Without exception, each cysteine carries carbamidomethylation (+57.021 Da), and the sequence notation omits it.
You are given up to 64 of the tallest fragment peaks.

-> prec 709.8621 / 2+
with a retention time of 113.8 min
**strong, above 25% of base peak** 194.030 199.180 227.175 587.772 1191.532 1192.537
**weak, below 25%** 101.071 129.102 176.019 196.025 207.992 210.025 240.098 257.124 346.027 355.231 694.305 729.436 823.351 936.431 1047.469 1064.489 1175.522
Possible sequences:
1. IIQQLEAEQ(+0.98)MSK | 0.45
2. IIQQIEAEQ(+0.98)MSK | 0.45
These differ only by I and L, which have the same mass.
Neutral mass: 1417.710 Da
Interpreted peaks under the best match: y6 = 694.31; y7 = 823.35; y8 = 936.43; y9 = 1064.49; y10 = 1192.54; b2 = 227.18; b3 = 355.23; y1-H2O = 129.10; y9-NH3 = 1047.47; y10-NH3 = 1175.52; y10-H2O++ = 587.77; a2 = 199.18; QQ internal = 257.12; Imm-Q = 101.07

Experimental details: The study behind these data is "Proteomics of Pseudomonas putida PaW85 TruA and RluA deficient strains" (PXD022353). Material from Pseudomonas putida KT2440 was analysed. Conditions of this sample: strain: PaW85 (KT2440 isogenic); material: whole cells; genotype: truA deletion; medium: M9 glucose + casamino acids; time: mid-log phase. Cleaved with trypsin. Which instrument? LTQ Orbitrap XL.